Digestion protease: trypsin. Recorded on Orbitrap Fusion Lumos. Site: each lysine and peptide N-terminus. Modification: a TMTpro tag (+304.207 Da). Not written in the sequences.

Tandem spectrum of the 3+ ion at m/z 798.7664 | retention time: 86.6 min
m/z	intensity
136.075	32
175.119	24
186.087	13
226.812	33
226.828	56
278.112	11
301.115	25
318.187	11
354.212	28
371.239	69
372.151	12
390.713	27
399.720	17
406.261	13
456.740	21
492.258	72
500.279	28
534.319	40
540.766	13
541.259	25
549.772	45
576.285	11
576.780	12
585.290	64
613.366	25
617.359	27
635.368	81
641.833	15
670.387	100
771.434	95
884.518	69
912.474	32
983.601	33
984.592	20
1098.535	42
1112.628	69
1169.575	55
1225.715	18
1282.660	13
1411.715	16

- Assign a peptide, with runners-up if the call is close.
  TQTYNADAIEVLTGLEPVR, probability 99%

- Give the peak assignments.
  - immonium Y, 136.075
- y1, 175.119
- int. NA, 186.087
- int. YN, 278.112
- int. NAD, 301.115
- y3-NH3, 354.212
- y3, 371.239
- int. NADA, 372.151
- b1, 406.261
- y4, 500.279
- b2, 534.319
- y5, 613.366
- b3-H2O, 617.359
- b3, 635.368
- y6, 670.387
- y7, 771.434
- y8, 884.518
- b5, 912.474
- b7, 1098.535
- y10, 1112.628
- b8, 1169.575
- y11, 1225.715
- b9, 1282.660

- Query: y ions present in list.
  y1, y3, y4, y5, y6, y7, y8, y10 and y11.

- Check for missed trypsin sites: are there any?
  No, none.